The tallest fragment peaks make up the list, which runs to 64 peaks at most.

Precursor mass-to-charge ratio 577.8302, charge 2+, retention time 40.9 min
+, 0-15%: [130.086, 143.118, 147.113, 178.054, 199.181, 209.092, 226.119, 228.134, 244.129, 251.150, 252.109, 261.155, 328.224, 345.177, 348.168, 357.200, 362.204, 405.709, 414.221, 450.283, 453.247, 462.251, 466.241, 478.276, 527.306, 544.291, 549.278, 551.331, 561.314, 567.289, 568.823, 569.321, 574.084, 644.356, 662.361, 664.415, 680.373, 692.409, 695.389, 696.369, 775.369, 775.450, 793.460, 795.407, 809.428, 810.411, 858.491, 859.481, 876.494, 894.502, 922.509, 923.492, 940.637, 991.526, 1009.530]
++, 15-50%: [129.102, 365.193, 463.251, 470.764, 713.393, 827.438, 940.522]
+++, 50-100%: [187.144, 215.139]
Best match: TLINHLTTNK
Confidence in the match: confident
Mods: none; Monoisotopic mass: 1153.6455 Da; Precursor error: +0.3 ppm; Intensity explained: 89%; Protein: Eukaryotic translation initiation factor 3 subunit E (LOC113502235, A0A7E5WFR3); Position in protein: 115-124; Measured neutral mass: 1153.646 Da
Interpreted peaks:
147.113 → y1
261.155 → y2
362.204 → y3
463.251 → y4
713.393 → y6
357.200 → y6^2
827.438 → y7
414.221 → y7^2
940.522 → y8
470.764 → y8^2
527.306 → y9^2
215.139 → b2
328.224 → b3
692.409 → b6
793.460 → b7
894.502 → b8
129.102 → y1-18
130.086 → y1-17
244.129 → y2-17
345.177 → y3-17
695.389 → y6-18
696.369 → y6-17
809.428 → y7-18
810.411 → y7-17
405.709 → y7-17^2
922.509 → y8-18
923.492 → y8-17
462.251 → y8-17^2
561.314 → b5-18
775.450 → b7-18
876.494 → b8-18
991.526 → b9-17
187.144 → a2
664.415 → a6
568.823 → p-18^2
569.321 → p-17^2
228.134 → int(IN)
251.150 → int(HL)
252.109 → int(NH)
365.193 → int(INH)
453.247 → int(HLTT)
466.241 → int(NHLT)
478.276 → int(LINH)

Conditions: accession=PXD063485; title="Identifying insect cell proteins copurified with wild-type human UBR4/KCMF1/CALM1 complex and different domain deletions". The biological material was derived from Trichoplusia ni. Experimental condition: strain: High Five cells; material: purified recombinant human UBR4/KCMF1/CALM1 complex with copurified insect proteins; extract: HisTrap affinity and size-exclusion purification. Digestion of the proteins employed trypsin. Instrument: Orbitrap Exploris 480; fragmentation: HCD.